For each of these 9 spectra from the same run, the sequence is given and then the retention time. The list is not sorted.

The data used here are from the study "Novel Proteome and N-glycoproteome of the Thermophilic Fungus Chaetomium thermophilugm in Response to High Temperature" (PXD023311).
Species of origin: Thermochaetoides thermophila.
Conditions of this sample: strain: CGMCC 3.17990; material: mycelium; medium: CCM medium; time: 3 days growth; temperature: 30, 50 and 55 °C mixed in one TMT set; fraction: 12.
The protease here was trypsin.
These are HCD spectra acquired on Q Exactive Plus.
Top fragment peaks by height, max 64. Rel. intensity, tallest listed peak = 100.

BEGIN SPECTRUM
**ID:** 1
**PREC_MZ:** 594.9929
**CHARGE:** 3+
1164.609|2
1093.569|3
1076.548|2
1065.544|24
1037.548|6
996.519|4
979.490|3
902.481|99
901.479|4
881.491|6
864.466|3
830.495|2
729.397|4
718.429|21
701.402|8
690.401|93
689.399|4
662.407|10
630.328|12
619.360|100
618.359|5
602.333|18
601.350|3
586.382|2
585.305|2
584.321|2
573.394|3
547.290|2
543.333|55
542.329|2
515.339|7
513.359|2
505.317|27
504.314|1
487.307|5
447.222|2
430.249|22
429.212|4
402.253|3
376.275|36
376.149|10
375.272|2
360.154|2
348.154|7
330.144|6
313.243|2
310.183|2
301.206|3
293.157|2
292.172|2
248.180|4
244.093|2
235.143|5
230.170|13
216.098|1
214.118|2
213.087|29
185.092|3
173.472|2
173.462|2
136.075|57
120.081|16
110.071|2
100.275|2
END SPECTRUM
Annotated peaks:
- 376.275: y1
- 505.317: y2
- 619.360: y3
- 310.183: y3²⁺
- 718.429: y4
- 881.491: y5
- 996.519: y6
- 1093.569: y7
- 547.290: y7²⁺
- 301.206: b1
- 430.249: b2
- 543.333: b3
- 690.401: b4
- 902.481: b6
- 1065.544: b7
- 1164.609: b8
- 487.307: y2-H2O
- 601.350: y3-H2O
- 602.333: y3-NH3
- 701.402: y4-NH3
- 864.466: y5-NH3
- 979.490: y6-NH3
- 1076.548: y7-NH3
- 402.253: a2
- 515.339: a3
- 662.407: a4
- 1037.548: a7
- 185.092: internal PD-CO
- 213.087: internal PD
- 214.118: internal VN
- 216.098: internal NE-CO
- 244.093: internal NE
- 360.154: internal FPD
- 376.149: internal PDY
- 120.081: immonium F
- 136.075: immonium Y
- 230.170: cleaved tag
Proposed peptide: (tmt)-AEIFPDYVNEK(tmt) - confident
Recorded at 25.9 min

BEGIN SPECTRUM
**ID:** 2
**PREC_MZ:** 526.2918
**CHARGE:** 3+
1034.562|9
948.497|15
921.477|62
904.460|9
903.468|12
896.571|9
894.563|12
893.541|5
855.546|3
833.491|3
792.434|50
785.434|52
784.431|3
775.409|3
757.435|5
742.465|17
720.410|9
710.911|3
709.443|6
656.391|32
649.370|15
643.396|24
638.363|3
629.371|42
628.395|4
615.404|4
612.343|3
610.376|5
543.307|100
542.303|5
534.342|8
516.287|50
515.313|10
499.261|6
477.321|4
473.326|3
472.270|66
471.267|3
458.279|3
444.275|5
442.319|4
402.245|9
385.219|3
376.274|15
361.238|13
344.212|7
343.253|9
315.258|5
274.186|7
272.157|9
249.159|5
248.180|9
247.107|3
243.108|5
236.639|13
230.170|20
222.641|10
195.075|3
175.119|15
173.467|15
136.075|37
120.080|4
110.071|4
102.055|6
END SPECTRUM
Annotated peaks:
- 175.119: y1
- 274.186: y2
- 402.245: y3
- 516.287: y4
- 629.371: y5
- 792.434: y6
- 921.477: y7
- 1034.562: y8
- 344.212: b1
- 472.270: b2
- 543.307: b3
- 656.391: b4
- 785.434: b5
- 948.497: b6
- 385.219: y3-NH3
- 499.261: y4-NH3
- 612.343: y5-NH3
- 775.409: y6-NH3
- 903.468: y7-H2O
- 444.275: a2
- 515.313: a3
- 628.395: a4
- 757.435: a5
- 243.108: internal NQ
- 102.055: immonium E
- 136.075: immonium Y
- 230.170: cleaved tag
Proposed peptide: (tmt)-NQAIEYLNQVR - confident
Recorded at 22.7 min

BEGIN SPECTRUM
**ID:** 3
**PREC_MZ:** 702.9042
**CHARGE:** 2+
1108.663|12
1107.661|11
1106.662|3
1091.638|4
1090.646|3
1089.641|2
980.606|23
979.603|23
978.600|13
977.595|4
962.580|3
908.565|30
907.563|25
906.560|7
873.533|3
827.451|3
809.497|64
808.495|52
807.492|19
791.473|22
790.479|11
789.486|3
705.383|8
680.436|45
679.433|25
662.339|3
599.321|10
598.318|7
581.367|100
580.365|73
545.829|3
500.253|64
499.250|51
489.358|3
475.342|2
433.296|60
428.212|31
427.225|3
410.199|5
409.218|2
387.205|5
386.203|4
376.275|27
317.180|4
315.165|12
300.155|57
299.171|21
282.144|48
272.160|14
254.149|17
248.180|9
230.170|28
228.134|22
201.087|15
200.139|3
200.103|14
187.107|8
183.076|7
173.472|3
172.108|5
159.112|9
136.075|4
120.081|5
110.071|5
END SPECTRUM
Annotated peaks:
- 376.275: y1
- 433.296: y2
- 580.365: y3
- 679.433: y4
- 807.492: y5
- 906.560: y6
- 977.595: y7
- 201.087: b2
- 300.155: b3
- 428.212: b4
- 499.250: b5
- 598.318: b6
- 183.076: b2-H2O
- 282.144: b3-H2O
- 410.199: b4-H2O
- 272.160: a3
- 299.171: internal VQA
- 315.165: internal SVQ
- 386.203: internal SVQA
- 120.081: immonium F
- 230.170: cleaved tag
Proposed peptide: (ac)-ASVQAVQVFGK(tmt) - confident
Recorded at 27.4 min

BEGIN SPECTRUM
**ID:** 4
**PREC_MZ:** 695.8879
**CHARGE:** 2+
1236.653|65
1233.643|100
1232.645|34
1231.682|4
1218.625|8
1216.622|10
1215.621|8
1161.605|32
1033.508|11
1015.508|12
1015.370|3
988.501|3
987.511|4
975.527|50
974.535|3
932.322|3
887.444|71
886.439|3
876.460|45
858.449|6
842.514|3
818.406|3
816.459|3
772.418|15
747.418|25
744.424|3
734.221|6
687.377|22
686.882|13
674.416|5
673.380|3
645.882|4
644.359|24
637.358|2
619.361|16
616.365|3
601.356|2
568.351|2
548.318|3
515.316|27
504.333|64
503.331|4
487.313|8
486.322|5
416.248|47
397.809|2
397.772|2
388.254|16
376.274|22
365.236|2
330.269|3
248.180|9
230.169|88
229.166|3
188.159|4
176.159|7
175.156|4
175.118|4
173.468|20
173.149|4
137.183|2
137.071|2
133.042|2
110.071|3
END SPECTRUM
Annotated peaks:
- 376.274: y1
- 504.333: y2
- 619.361: y3
- 747.418: y4
- 876.460: y5
- 975.527: y6
- 416.248: b1
- 515.316: b2
- 644.359: b3
- 772.418: b4
- 887.444: b5
- 1015.508: b6
- 486.322: y2-H2O
- 858.449: y5-H2O
- 388.254: a1
- 616.365: a3
- 744.424: a4
- 987.511: a6
- 686.882: precursor-H2O²⁺
- 687.377: precursor-NH3²⁺
- 230.169: cleaved tag
Proposed peptide: (tmt)-WVEQDQK(tmt) - confident
Recorded at 17.1 min

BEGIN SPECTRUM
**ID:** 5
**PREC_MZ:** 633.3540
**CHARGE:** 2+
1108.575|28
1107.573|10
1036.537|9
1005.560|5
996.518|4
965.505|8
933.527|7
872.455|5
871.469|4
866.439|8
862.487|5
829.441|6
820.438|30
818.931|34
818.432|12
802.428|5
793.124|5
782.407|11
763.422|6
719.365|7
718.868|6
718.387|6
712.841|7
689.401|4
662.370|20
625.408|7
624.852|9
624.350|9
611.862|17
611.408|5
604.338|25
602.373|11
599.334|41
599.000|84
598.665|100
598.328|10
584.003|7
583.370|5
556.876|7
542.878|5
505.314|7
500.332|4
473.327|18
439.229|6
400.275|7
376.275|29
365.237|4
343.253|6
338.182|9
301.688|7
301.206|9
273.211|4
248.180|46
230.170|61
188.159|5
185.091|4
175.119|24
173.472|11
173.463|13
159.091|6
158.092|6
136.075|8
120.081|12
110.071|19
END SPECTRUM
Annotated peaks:
- 175.119: y1
- 604.338: y6
- 719.365: y7
- 866.439: y8
- 965.505: y9
- 301.206: b1
- 400.275: b2
- 662.370: b4
- 820.438: b6
- 933.527: b7
- 158.092: y1-NH3
- 802.428: b6-H2O
- 273.211: a1
- 624.350: precursor-H2O²⁺
- 120.081: immonium F
- 230.170: cleaved tag
- 624.852: precursor-H2O²⁺+i
Proposed peptide: (tmt)-AVFDASLASR - confident
Recorded at 20.9 min

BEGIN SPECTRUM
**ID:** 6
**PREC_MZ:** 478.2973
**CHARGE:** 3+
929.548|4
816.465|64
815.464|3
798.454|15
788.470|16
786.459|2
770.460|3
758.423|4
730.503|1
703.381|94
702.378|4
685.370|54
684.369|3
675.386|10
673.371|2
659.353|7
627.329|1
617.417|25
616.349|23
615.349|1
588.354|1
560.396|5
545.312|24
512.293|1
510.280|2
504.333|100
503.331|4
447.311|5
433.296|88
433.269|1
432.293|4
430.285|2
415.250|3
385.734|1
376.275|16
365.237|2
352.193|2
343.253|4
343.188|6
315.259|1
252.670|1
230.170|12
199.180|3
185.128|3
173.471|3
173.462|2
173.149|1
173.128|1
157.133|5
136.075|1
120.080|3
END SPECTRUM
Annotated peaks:
- 376.275: y1
- 433.296: y2
- 504.333: y3
- 252.670: y3²⁺
- 617.417: y4
- 730.503: y5
- 343.253: b1
- 430.285: b2
- 545.312: b3
- 616.349: b4
- 703.381: b5
- 816.465: b6
- 929.548: b7
- 685.370: b5-H2O
- 798.454: b6-H2O
- 315.259: a1
- 588.354: a4
- 675.386: a5
- 788.470: a6
- 157.133: internal LA-CO
- 185.128: internal LA
- 230.170: cleaved tag
Proposed peptide: (tmt)-LSDASLLAGK(tmt) - confident
Recorded at 24.7 min

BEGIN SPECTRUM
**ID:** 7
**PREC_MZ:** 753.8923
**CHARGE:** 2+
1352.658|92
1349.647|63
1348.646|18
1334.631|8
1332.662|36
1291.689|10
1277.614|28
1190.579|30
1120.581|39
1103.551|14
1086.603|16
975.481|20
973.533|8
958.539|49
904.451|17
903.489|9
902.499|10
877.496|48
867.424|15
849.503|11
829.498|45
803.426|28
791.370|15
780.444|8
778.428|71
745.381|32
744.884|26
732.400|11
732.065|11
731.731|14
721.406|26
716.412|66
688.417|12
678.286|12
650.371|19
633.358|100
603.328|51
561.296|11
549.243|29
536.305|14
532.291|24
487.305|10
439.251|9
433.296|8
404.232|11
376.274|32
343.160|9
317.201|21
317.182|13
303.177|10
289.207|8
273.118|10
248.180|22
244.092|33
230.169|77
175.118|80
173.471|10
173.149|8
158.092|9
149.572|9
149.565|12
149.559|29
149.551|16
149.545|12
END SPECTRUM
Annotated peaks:
- 175.118: y1
- 549.243: y4
- 678.286: y5
- 791.370: y6
- 904.451: y7
- 1103.551: y9
- 1190.579: y10
- 317.201: b1
- 404.232: b2
- 532.291: b3
- 603.328: b4
- 716.412: b5
- 829.498: b6
- 958.539: b7
- 1086.603: b8
- 1332.662: b10
- 158.092: y1-NH3
- 273.118: y2-NH3
- 289.207: a1
- 688.417: a5
- 744.884: precursor-H2O²⁺
- 745.381: precursor-NH3²⁺
- 230.169: cleaved tag
Proposed peptide: (tmt)-SSQALLEQMDR - confident
Recorded at 20.6 min

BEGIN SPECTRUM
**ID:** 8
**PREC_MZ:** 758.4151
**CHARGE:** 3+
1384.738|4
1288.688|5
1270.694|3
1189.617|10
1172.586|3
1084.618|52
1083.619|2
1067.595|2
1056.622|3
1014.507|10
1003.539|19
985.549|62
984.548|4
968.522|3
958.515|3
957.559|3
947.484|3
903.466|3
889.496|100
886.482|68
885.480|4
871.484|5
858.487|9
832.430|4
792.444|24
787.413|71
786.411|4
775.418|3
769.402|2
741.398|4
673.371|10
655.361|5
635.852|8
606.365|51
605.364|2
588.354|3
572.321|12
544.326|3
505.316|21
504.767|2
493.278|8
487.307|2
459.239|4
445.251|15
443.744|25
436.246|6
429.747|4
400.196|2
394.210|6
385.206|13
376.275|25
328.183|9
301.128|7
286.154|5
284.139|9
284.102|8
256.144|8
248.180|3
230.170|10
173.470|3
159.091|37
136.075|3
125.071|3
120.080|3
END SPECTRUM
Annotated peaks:
- 376.275: y1
- 505.316: y2
- 606.365: y3
- 792.444: y4
- 889.496: y5
- 445.251: y5²⁺
- 1003.539: y6
- 1189.617: y7
- 1288.688: y8
- 459.239: b2
- 572.321: b3
- 673.371: b4
- 787.413: b5
- 886.482: b6
- 985.549: b7
- 1084.618: b8
- 1270.694: b9
- 1384.738: b10
- 487.307: y2-H2O
- 588.354: y3-H2O
- 775.418: y4-NH3
- 871.484: y5-H2O
- 436.246: y5-H2O²⁺
- 1172.586: y7-NH3
- 655.361: b4-H2O
- 769.402: b5-H2O
- 968.522: b7-NH3
- 1067.595: b8-NH3
- 544.326: a3
- 858.487: a6
- 957.559: a7
- 1056.622: a8
- 256.144: internal PW-CO
- 284.139: internal PW
- 286.154: internal VW
- 301.128: internal WN
- 400.196: internal VWN
- 159.091: immonium W
- 230.170: cleaved tag
Proposed peptide: (tmt)-DNLTNVVVWNPWTEK(tmt) - confident
Recorded at 33.0 min

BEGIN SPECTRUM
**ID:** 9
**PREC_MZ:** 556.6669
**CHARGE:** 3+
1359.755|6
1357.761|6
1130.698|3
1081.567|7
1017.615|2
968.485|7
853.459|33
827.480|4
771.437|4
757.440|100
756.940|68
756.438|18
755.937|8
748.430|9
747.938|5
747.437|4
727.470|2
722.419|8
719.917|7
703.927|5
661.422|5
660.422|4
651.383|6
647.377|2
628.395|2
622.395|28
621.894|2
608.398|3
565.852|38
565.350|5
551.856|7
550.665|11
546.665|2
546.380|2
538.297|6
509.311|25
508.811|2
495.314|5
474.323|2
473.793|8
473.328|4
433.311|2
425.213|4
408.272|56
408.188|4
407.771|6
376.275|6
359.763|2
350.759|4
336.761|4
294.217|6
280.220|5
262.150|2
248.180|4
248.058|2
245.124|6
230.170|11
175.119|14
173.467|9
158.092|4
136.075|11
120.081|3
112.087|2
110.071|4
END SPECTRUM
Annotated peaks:
- 175.119: y1
- 262.150: y2
- 425.213: y3
- 538.297: y4
- 651.383: y5
- 722.419: y6
- 853.459: y7
- 968.485: y8
- 1081.567: y9
- 294.217: b1²⁺
- 350.759: b2²⁺
- 408.272: b3²⁺
- 473.793: b4²⁺
- 1017.615: b5
- 509.311: b5²⁺
- 1130.698: b6
- 565.852: b6²⁺
- 622.395: b7²⁺
- 703.927: b8²⁺
- 747.437: b9²⁺
- 158.092: y1-NH3
- 245.124: y2-NH3
- 408.188: y3-NH3
- 550.665: precursor-H2O³⁺
- 112.087: immonium R-NH3
- 136.075: immonium Y
- 230.170: cleaved tag
- 747.938: b9²⁺+i
Proposed peptide: (tmt)-K(tmt)LDMALLYSR - confident
Recorded at 25.5 min